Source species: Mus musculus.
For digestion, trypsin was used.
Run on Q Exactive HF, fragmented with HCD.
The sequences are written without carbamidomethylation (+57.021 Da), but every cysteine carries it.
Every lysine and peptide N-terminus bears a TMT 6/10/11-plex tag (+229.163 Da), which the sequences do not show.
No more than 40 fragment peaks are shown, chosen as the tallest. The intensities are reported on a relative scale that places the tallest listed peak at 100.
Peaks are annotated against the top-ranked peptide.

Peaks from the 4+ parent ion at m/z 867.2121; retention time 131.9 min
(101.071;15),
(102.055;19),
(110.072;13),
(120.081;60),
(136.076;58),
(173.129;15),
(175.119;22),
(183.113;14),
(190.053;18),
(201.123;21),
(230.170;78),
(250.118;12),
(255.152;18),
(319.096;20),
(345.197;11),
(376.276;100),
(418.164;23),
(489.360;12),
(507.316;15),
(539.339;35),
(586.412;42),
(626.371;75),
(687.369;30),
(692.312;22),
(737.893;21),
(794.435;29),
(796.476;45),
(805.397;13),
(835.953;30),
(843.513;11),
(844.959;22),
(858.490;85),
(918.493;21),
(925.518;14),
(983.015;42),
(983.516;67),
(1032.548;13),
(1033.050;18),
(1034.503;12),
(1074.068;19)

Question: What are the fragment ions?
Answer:
mz,ion
376.28,y1 +K
539.34,y2 +Y
626.37,y3 +S
796.48,y5 +GI
925.52,y6 +E
345.20,b1 +D
687.37,b8^2
737.89,b9^2 +T
794.44,b10^2 +I
844.96,b11^2 +T
918.49,b12^2 +F
983.02,b13^2 +E
1032.55,b14^2 +V
835.95,b11-H2O^2
1074.07,b15-H2O^2
173.13,internal-VT-CO
183.11,internal-VT-H2O
201.12,internal-VT
102.06,imm. E
120.08,imm. F
136.08,imm. Y
230.17,whole tag
983.52,b13^2 iso1
1033.05,b14^2 iso1

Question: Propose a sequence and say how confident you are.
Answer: DINAEEKDTITFEVTVNYEGISYK, firm

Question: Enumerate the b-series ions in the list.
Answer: b1, b8, b9, b10, b11, b12, b13 and b14.

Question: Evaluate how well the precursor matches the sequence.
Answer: Using the theoretical m/z of 867.2116, one obtains an error of +0.6 ppm.

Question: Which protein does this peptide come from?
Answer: Titin (Ttn, A2ASS6), residues 2983 to 3006.